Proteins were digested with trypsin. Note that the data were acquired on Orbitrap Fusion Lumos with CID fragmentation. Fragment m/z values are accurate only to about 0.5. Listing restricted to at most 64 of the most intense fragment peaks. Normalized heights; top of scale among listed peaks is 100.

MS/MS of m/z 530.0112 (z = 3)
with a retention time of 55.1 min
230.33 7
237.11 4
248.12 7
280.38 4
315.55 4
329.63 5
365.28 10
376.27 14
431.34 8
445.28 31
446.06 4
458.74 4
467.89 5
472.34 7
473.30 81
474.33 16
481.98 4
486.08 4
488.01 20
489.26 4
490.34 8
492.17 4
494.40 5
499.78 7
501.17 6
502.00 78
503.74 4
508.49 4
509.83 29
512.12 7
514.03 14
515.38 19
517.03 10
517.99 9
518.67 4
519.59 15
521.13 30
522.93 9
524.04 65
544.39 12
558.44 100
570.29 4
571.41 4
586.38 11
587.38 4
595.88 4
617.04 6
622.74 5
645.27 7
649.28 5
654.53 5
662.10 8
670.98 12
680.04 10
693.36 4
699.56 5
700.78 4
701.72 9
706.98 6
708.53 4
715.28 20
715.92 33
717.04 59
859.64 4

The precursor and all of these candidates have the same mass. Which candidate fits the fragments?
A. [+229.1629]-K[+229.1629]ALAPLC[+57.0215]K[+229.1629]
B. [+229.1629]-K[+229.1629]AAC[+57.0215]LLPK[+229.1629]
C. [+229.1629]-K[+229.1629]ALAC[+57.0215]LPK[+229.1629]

[+229.1629]-K[+229.1629]AAC[+57.0215]LLPK[+229.1629] (B). Matched b and y fragment ions: 5 for A, 12 for B and 9 for C.

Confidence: confident
Ion assignments: 558.44: b6^2; 473.30: y2; 502.00: b5^2; 524.04: parent-18^3; 445.28: b4^2; 474.33: y2 13C; 376.27: y1; 586.38: y3; 365.28: b3^2; 699.56: y4; 859.64: y5